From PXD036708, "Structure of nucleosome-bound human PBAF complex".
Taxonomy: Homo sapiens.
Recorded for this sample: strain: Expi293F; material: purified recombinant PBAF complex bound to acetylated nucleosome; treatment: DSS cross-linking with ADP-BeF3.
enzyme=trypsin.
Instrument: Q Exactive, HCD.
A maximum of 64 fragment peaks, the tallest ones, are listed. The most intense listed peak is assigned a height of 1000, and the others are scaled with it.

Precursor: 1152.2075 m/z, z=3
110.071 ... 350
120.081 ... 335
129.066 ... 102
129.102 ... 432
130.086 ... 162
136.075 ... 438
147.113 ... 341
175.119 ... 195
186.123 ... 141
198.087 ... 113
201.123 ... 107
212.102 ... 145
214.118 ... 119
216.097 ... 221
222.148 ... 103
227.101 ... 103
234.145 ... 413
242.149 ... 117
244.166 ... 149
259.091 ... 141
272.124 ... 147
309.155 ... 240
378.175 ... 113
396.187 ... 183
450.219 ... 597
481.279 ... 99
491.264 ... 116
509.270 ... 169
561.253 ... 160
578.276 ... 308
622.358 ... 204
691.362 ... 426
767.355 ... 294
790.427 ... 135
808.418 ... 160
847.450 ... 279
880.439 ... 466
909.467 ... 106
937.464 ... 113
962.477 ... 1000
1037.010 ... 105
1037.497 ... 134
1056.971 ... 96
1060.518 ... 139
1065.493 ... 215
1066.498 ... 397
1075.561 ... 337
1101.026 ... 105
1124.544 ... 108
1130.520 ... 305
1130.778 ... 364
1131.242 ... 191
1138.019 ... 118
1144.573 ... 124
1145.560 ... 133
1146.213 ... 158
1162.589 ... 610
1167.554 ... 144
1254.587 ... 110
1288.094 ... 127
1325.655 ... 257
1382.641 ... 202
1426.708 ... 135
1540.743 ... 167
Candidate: EEPPNSLLGETSGAGSSGMLNTYSLN[Deamidated]GVLQSESK, probability 99%
Modifications: deamidation on N26 | Explained intensity: 74% | Backbone bonds with an ion: 21 of 33 | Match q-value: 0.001 | Protein match: Chromatin-remodeling ATPase INO80 (INO80, Q9ULG1) | Position in protein: 74-107 | Organism: Homo sapiens | Neutral mass: 3453.601 Da
Identified fragments: [(129.066, "internal GA"), (129.102, "y1-H2O"), (130.086, "y1-NH3"), (136.075, "imm(Y)"), (147.113, "y1"), (198.087, "internal NT-H2O"), (201.123, "internal SL"), (212.102, "internal PN"), (216.097, "internal NT"), (227.101, "internal EP"), (234.145, "y2"), (242.149, "internal LQ"), (259.091, "b2"), (272.124, "internal N[Deamidated]GV"), (309.155, "internal PPN"), (396.187, "internal PPNS"), (450.219, "y4"), (509.270, "internal PPNSL"), (561.253, "y5-NH3"), (578.276, "y5"), (622.358, "internal PPNSLL"), (691.362, "y6"), (767.355, "b7"), (790.427, "y7"), (847.450, "y8"), (880.439, "b8"), (909.467, "a9"), (937.464, "b9"), (962.477, "y9"), (1066.498, "b10"), (1075.561, "y10"), (1101.026, "y22 2+"), (1144.573, "y11-H2O"), (1145.560, "y11-NH3"), (1146.213, "precursor-H2O 3+"), (1162.589, "y11"), (1167.554, "b11"), (1254.587, "b12"), (1288.094, "y26 2+"), (1325.655, "y12"), (1382.641, "b14"), (1426.708, "y13"), (1540.743, "y14")]